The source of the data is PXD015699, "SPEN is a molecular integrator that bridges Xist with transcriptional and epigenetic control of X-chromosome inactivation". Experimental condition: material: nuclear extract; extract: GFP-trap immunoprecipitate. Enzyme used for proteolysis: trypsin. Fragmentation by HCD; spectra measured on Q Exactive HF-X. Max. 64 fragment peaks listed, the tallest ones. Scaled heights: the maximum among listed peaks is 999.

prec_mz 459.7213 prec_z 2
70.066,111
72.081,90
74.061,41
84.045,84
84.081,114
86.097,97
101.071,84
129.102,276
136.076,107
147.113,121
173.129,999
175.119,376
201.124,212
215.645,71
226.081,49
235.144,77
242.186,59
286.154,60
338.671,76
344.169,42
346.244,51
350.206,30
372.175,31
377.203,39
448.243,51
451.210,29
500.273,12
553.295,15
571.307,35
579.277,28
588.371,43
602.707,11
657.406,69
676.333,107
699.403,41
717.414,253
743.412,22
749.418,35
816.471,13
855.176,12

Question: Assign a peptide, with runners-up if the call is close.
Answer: QNPMATEK [confident]

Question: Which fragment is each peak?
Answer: 70.066 is imm(P); 74.061 is imm(T); 84.045 is imm(E-H2O); 84.081 is imm(K-NH3); 101.071 is a1; 129.102 is y1-H2O; 147.113 is y1; 226.081 is b2-NH3; 338.671 is y6++; 377.203 is y3; 448.243 is y4; 451.210 is prec-NH3++; 579.277 is y5; 676.333 is y6